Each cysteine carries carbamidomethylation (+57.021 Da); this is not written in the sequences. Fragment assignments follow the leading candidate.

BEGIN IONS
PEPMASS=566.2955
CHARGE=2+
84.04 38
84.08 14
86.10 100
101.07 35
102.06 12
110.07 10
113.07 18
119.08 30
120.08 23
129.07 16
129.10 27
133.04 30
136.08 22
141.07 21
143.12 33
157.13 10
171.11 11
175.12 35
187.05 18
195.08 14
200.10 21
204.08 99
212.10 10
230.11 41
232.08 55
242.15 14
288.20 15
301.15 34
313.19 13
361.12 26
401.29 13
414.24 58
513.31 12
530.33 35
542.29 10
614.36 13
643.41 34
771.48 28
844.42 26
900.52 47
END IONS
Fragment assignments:
- 86.10: immonium L/I
- 204.08: a(2)
- 232.08: b(2)
- 900.52: y(7)
- 84.04: immonium E-H2O
- 101.07: immonium Q
- 530.33: y(4)
- 175.12: y(1)
- 643.41: y(5)
- 133.04: a(1)
- 771.48: y(6)
- 361.12: b(3)
- 288.20: y(2)
- 242.15: internal QI
- 401.29: y(3)
- 513.31: y(4)-NH3
- 102.06: immonium E
Peptide call: CAEQIEIIR
Reliability: very high, 99%
Mods: only the fixed ones | Theoretical neutral mass: 1130.5754 Da | Mass error: +0.9 ppm | Explained intensity: 56% | Bond coverage: 7 of 8 | From protein: Aspartate--tRNA ligase, cytoplasmic (BJF96_g3800, A0A2J8C7E0) | Position in protein: 401-409 | Species: Verticillium dahliae | Observed mass: 1130.576 Da | Order not fixed by the main ion series: C1-A2

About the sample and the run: Species sampled: Verticillium dahliae JR2. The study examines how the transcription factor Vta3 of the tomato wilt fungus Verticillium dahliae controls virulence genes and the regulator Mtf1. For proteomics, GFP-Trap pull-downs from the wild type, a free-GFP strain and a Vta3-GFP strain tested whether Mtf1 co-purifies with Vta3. The sample: strain: JR2; material: mycelium; medium: potato dextrose medium; time: 5 days growth; extract: GFP-Trap pull-down eluate. Digestion of the proteins employed trypsin. The spectra were recorded on Q Exactive HF. The peak lists were processed by MaxQuant, which moves fragments of known charge to their 1+ m/z.